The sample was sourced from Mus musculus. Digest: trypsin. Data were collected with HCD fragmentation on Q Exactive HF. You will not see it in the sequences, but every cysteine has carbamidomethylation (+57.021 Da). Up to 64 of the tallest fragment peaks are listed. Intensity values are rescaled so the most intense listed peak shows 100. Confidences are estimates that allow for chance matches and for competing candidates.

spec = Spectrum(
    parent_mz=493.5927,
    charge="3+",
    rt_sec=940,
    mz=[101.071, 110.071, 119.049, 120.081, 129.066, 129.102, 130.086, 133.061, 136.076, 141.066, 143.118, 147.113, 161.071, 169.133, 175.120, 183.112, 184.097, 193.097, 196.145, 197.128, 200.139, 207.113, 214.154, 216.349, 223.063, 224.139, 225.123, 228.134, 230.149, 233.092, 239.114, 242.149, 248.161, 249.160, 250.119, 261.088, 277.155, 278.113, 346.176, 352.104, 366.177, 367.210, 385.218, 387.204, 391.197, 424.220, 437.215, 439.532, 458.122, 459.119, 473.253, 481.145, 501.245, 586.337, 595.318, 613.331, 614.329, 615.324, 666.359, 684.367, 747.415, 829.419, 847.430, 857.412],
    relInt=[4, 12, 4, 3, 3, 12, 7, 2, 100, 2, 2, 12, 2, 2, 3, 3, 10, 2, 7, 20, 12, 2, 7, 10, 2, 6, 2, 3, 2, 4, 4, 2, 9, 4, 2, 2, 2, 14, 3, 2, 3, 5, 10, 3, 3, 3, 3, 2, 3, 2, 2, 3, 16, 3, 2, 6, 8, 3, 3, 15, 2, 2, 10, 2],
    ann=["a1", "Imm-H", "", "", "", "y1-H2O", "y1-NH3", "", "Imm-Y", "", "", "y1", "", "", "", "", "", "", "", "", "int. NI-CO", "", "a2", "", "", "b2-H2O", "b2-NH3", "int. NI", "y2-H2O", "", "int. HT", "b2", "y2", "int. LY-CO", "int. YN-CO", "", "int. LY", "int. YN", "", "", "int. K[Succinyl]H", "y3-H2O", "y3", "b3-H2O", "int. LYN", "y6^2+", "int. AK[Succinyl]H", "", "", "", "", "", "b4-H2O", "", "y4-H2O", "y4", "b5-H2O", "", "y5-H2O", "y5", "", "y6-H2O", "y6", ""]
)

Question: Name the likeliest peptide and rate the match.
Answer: QLYNIYAK[Succinyl]HTK, probability 0.99

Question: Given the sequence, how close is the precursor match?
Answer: The calculated m/z comes out at 493.5928, for an error of -0.2 ppm.